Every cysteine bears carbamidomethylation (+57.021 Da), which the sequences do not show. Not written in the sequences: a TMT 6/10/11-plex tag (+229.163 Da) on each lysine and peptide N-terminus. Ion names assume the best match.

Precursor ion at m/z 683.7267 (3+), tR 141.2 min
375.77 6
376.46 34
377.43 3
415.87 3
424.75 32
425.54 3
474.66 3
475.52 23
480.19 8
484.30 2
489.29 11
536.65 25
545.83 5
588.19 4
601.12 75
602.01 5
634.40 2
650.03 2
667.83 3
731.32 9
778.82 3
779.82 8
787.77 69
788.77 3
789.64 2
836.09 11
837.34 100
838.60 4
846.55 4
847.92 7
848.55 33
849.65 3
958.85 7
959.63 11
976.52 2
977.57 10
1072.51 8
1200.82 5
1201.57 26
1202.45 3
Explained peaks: y2 +VK = 475.52, y5 +PYL = 848.55, y5^2+ = 424.75, y6 +E = 977.57, y6^2+ = 489.29, y7^2+ +L = 545.83, y12^2+ = 787.77, b6 = 846.55, b7^2+ +I = 480.19, b8 +L = 1072.51, b9 +E = 1201.57, b9^2+ = 601.12, b10^2+ +P = 650.03, b13^2+ +YLV = 837.34, y1 or y4^2+ = 376.46, b8^2+ or y7-H2O^2+ = 536.65, b11^2+ or y11^2+ = 731.32, b7 or y6-H2O = 959.63, y5 iso1 = 849.65, b9 iso1 = 1202.45
Top hit: DMLEAGILEPYLVK
Estimated probability: 99%
Molecular formula: C89[13C]8H159N17[15N]2O26S | Monoisotopic mass: 2048.1633 Da | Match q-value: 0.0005 | Species: Sparus aurata | Observed mass: 2048.158 Da | Order not fixed by the main ion series: D1-M2, L3-G6, Y11-L12

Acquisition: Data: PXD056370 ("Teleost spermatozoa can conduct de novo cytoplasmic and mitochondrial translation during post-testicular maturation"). Taxonomy: Sparus aurata. For digestion, trypsin was used. For these spectra the fragmentation method was CID. Low-resolution MS/MS; allow 0.5 m/z on fragment masses.